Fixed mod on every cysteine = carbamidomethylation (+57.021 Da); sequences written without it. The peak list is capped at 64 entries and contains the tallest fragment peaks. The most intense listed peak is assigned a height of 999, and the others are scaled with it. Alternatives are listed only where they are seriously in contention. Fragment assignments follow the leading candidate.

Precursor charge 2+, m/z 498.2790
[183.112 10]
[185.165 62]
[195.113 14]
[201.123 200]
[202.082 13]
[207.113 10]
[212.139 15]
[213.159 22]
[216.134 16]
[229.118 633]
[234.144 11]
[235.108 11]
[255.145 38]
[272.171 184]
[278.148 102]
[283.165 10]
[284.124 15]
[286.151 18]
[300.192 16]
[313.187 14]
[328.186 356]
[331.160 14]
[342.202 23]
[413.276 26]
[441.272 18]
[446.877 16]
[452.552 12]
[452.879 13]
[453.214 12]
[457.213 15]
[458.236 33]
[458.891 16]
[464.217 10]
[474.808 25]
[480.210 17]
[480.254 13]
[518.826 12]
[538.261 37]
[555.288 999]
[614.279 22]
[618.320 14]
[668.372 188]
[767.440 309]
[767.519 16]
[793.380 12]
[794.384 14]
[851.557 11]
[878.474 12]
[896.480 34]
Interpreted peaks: 272.171 (y2 +PR), 458.236 (y4 +GE), 555.288 (y5 +P), 278.148 (y5^2+), 668.372 (y6 +I), 767.440 (y7 +V), 896.480 (y8 +E), 229.118 (b2 +VE), 328.186 (b3 +V), 441.272 (b4 +I), 255.145 (y2-NH3), 538.261 (y5-NH3), 878.474 (y8-H2O), 201.123 (a2), 300.192 (a3), 413.276 (a4), 185.165 (internal VI-CO), 213.159 (internal VI), 284.124 (internal PGE), 342.202 (internal EVI)
Best candidate: VEVIPGEPR (confidence 0.99)
Modifications: none | Theoretical neutral mass: 994.5447 Da | Mass error: -1.3 ppm | Matched intensity: 89% | Bond coverage: 6 of 8 | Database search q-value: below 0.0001 | From protein: Putative exocyst complex component sec10 protein (CTHT_0059750, G0SEU6) | Position in protein: 843-851 | Precursor neutral mass: 994.543 Da | Residues the ladder does not order: G6-E7, P8-R9

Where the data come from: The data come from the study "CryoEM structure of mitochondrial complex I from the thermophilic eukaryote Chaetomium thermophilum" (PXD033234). The origin of the sample is Thermochaetoides thermophila. The sample: material: purified mitochondrial complex I. Enzyme used for proteolysis: trypsin. Instrument: Orbitrap Fusion Lumos (fragmentation by HCD).